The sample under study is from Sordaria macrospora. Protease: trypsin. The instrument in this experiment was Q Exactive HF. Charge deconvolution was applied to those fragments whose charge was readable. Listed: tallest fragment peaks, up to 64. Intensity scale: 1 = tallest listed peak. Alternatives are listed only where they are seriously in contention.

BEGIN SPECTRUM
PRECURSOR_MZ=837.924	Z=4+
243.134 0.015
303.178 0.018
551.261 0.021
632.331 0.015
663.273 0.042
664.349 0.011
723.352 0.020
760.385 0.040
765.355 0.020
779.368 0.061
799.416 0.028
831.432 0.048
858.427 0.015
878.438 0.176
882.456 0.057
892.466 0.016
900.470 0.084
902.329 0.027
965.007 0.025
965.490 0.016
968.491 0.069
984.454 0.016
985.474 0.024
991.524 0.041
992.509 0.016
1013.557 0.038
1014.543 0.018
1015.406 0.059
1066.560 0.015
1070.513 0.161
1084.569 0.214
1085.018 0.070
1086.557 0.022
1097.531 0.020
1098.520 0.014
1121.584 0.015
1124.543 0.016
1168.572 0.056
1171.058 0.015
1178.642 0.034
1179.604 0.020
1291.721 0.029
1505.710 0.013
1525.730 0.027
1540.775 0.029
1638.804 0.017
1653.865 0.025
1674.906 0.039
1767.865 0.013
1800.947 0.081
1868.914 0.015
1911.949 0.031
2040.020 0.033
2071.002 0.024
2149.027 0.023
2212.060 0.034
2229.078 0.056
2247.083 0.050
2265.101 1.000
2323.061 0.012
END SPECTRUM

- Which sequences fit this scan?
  {"KLDLDVDTLAPPTTTEIDELAEHAQSLEQR": "99%"}

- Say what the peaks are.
  243.134 (int EI), 303.178 (y2), 632.331 (y5), 723.352 (y19 3+), 760.385 (y6), 779.368 (y21 3+), 799.416 (b7), 831.432 (y7), 882.456 (b8-H2O), 900.470 (b8), 968.491 (y8), 985.474 (y17 2+), 1013.557 (b9), 1066.560 (b10-H2O), 1084.569 (b10), 1097.531 (y9), 1124.543 (y20-NH3 2+), 1168.572 (y10), 1525.730 (y13), 1638.804 (y14), 1767.865 (y15), 1868.914 (y16), 2071.002 (y18), 2247.083 (y20-H2O), 2265.101 (y20)